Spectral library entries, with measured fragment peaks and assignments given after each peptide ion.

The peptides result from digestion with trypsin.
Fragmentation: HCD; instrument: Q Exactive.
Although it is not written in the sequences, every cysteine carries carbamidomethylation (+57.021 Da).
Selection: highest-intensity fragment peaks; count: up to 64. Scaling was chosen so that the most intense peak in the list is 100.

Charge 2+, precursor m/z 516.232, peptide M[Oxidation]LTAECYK
72.081 10
74.061 48 Imm-T
75.056 13
84.045 8 Imm-E-H2O
84.081 30 Imm-K-NH3
86.097 56 Imm-L/I
102.055 9 Imm-E
110.072 5
124.112 7
129.066 7
129.102 73 y1-H2O
130.032 9
130.086 12 y1-NH3
133.043 7 Imm-C(cam)
136.076 15 Imm-Y
141.102 9
147.113 22 y1
148.043 4
169.061 12
169.133 54
173.092 6
175.119 4
185.165 4
186.087 22
186.124 5
197.128 21 b2-CH4SO
199.180 7
200.139 11
201.123 7
204.134 23
233.132 100 a2
261.127 27 b2
272.171 6
290.080 5
296.160 8
296.197 4
298.176 4 b3-CH4SO
302.136 7 TAE internal
310.176 14 y2
317.218 16
361.117 6 AEC internal
362.174 4 b3
390.169 5
404.250 7
447.756 6
448.206 4
462.165 6 TAEC internal
470.207 18 y3
476.267 4
482.273 6
484.231 11 parent-CH4SO++
484.282 5
499.322 4
529.310 6
581.239 6 y4-H2O
599.249 11 y4
642.394 7
670.286 18 y5
753.320 4 y6-H2O
771.333 40 y6
771.435 16
884.416 5 y7
894.401 13
951.525 13
Confidence: very strong, 99%

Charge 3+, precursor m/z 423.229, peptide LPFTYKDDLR
88.040 12 Imm-D
102.055 11
113.071 7
120.081 47 Imm-F
124.039 12
129.102 60
136.076 17 Imm-Y
141.066 17
147.113 6
157.133 14
158.092 55 y1-NH3
169.061 8
173.129 6
175.119 51 y1
176.107 6
183.149 12 a2
185.116 10
186.087 31
197.129 6
212.139 8
217.133 85
221.128 10
226.119 7
237.123 43
240.134 9
244.129 8
245.128 35
249.123 6
265.118 11
271.074 27
272.172 10
288.203 81 y2
299.171 8
304.161 16 y7+++
323.856 11
346.176 14 PFT internal
352.197 6
360.155 20
369.224 88
385.533 20 y9+++
403.230 11 y3
417.245 12
436.753 14
455.735 12 y7++
482.308 27
485.279 100
488.251 17
518.257 16 y4
520.261 7 y8-H2O++
529.270 16 y8++
546.287 9
577.795 13 y9++
578.297 14 y9++ isotope
583.325 6
601.334 15
610.403 17
646.352 15 y5
725.430 32
770.333 6
809.416 16 y6
867.384 6
872.497 20
910.462 25 y7
969.551 7
Confidence: very strong, 99%

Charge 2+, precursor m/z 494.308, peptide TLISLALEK
69.071 2
70.066 3
72.081 10
74.061 6 a1
84.045 5 Imm-E-H2O
84.081 9 Imm-K-NH3
86.097 51 Imm-L/I
87.056 2
101.071 10
102.055 6 Imm-E
110.072 5
120.081 15
129.102 7 y1-H2O
130.086 4 y1-NH3
131.082 10
136.076 3
142.123 2
143.118 4
147.113 8 y1
150.055 1
157.134 2 LA-CO internal
159.076 4
169.133 1
173.092 2
173.128 3 IS-CO internal
175.119 1
178.050 4
183.149 1
185.128 3 LA internal
187.144 100 a2
197.129 2 b2-H2O
199.180 4 LI-CO internal
201.087 2
201.123 7 IS internal
215.139 30 b2
227.176 1 LI internal
239.114 1
240.134 1
243.134 3 LE internal
258.145 6 y2-H2O
259.093 1
272.160 8 SLA internal
276.155 7 y2
296.197 3 LIS-H2O internal
298.213 1 LAL internal
314.170 2 ALE internal
314.207 2 LIS internal
324.155 2
357.250 2
367.234 3
385.244 7 ISLA internal
389.239 6 y3
460.277 6 y4
484.264 2
496.276 2
498.329 1
514.288 2
573.361 4 y5
583.381 2
660.393 17 y6
773.476 21 y7
830.462 1
967.520 1
Confidence: very strong, 99%

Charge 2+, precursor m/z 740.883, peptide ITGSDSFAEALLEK
110.072 4
120.081 16 Imm-F
125.107 5
129.102 17 y1-H2O
130.086 10 y1-NH3
131.082 6 TG-CO internal
136.076 14
142.123 40
145.061 5 GS internal
147.113 18 y1
152.107 9
159.076 18 TG internal
159.092 5
169.133 8
172.072 5
175.119 4
183.149 6
185.128 4 AL internal
187.144 100 a2
197.128 13 b2-H2O
201.087 6 AE internal
203.066 6 SD internal
207.113 9 SF-CO internal
211.144 7
215.139 63 b2
228.098 4 TGS-H2O internal
233.165 5
235.108 11 SF internal
240.134 5
242.077 6
246.108 9 TGS internal
254.150 19 b3-H2O
258.145 15 y2-H2O
272.124 7 AEA internal
276.155 17 y2
314.171 6 EAL internal
332.109 4
343.125 6
361.135 14 TGSD internal
385.208 5 AEAL internal
389.239 20 y3
430.156 4
442.277 6
502.324 16 y4
573.361 21 y5
621.250 4
675.332 5 y13-H2O++
702.403 18 y6
711.870 4
747.294 4
765.305 6
773.440 34 y7
775.898 5
832.442 5
878.389 6
920.508 21 y8
937.510 9
979.437 4 b10
1007.540 23 y9
1122.568 16 y10
1209.601 10 y11
1248.612 4 y12-H2O
1266.622 52 y12
1367.670 21 y13
Confidence: very strong, 99%

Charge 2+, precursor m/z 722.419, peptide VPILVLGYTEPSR
101.071 8
102.055 12 Imm-E
110.072 19
120.081 78
129.102 54
130.065 10
130.086 13
136.076 52 Imm-Y
143.118 21 LG-CO internal
147.113 26
159.092 9
165.055 14
167.081 13
169.134 44 a2
171.113 19 LG internal
173.129 17
175.119 26 y1
182.081 22
183.113 9
183.149 63 PI-CO internal
184.108 8
185.165 10 LV-CO internal
187.144 16
197.128 83 b2
199.180 13 IL-CO internal
201.123 20
211.144 63 PI internal
212.103 22
213.087 10
213.160 16 LV internal
215.139 34
216.098 8
227.175 16 IL internal
229.119 17
231.113 9
243.134 21
260.197 10
310.212 41 b3
324.228 67 PIL internal
326.244 8 ILV internal
342.177 17 y3-NH3
344.164 9
359.204 30 y3
362.174 8
395.302 19 a4
397.135 8
414.162 11
414.726 17
423.297 70 b4
447.207 10
456.173 11
522.365 17 b5
536.384 10 PILVL internal
548.253 8
589.295 11 y5
752.357 15 y6
809.379 100 y7
828.447 38
922.463 90 y8
929.493 10
987.424 8
1021.531 56 y9
1134.616 52 y10
1247.701 22 y11
Confidence: very strong, 99%